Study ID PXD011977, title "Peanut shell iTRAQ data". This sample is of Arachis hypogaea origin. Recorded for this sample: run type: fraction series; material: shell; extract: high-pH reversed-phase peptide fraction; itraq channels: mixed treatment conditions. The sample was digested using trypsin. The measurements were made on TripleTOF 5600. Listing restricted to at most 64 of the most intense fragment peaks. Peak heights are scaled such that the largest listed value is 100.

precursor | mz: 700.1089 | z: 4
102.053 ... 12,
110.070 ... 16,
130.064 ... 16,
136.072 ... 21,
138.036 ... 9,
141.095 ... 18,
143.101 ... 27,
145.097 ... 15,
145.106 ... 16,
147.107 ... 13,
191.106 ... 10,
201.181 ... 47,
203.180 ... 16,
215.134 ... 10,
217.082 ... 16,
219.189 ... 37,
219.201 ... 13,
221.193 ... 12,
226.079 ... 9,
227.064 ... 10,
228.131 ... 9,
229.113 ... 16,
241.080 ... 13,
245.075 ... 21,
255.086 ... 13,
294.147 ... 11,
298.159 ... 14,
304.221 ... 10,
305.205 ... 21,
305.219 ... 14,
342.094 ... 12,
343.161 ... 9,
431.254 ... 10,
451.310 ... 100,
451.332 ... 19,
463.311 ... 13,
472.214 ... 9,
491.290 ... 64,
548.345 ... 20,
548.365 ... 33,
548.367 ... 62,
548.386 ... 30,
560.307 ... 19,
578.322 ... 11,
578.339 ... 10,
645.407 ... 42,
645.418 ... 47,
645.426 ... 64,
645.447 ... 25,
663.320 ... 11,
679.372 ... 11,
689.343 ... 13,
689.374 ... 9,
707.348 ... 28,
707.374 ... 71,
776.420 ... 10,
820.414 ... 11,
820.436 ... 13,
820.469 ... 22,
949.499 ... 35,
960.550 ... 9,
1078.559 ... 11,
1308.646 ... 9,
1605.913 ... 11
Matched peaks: 451.310 (y1 +K(+304.21)), 548.367 (y2 +P), 645.426 (y3 +P), 491.290 (b1 +(+304.21)-W), 578.322 (b2 +S), 707.374 (b3 +E), 820.436 (b4 +L), 949.499 (b5 +E), 560.307 (b2-H2O), 689.343 (b3-H2O), 679.372 (a3), 343.161 (internal NLD), 102.053 (Imm-E)
Leading candidate: (+304.21)-WSELEEDDENLDFLLPPK(+304.21) - good
Theoretical neutral mass: 2796.4319 Da
Mass error: -9.1 ppm
Cleavages seen: 8 of 17
Observed mass: 2796.406 Da